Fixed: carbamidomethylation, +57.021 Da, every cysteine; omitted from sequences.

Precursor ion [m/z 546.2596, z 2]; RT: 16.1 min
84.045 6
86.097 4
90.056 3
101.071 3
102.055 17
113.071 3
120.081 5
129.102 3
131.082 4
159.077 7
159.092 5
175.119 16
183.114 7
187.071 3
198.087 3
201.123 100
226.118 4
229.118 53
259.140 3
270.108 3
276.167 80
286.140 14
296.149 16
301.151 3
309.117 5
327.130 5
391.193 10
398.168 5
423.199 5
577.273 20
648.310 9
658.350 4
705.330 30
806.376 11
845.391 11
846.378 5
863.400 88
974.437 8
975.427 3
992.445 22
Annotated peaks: 175.119 [y1 +R]; 276.167 [y2 +T]; 391.193 [y3 +D]; 577.273 [y4 +W]; 648.310 [y5 +A]; 705.330 [y6 +G]; 806.376 [y7 +T]; 863.400 [y8 +G]; 992.445 [y9 +E]; 229.118 [b2 +VE]; 286.140 [b3 +G]; 259.140 [y2-NH3]; 845.391 [y8-H2O]; 846.378 [y8-NH3]; 423.199 [y8-H2O^2]; 974.437 [y9-H2O]; 201.123 [a2]; 131.082 [int GT-CO]; 159.077 [int GT]; 187.071 [int EG]; 84.045 [imm E-H2O]; 102.055 [imm E]; 159.092 [imm W]
Proposed peptides: {"VEGTGAWDTR": "99%"}
Formula: C46H70N14O17 | Calculated mass: 1090.5043 Da | Explained intensity: 87% | Bond coverage: 9 of 9 | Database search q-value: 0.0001 | Species: Myxococcus xanthus | Precursor neutral mass: 1090.505 Da | Residues whose order the peaks leave open: none

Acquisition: Origin (species): Myxococcus xanthus DK 1622. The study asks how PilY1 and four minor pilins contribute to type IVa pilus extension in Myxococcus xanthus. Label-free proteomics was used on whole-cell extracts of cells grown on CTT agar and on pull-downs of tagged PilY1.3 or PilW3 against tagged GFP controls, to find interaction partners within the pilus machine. Sample conditions: strain: DK1622 derivative. Digested with trypsin. Acquisition was done on Q Exactive.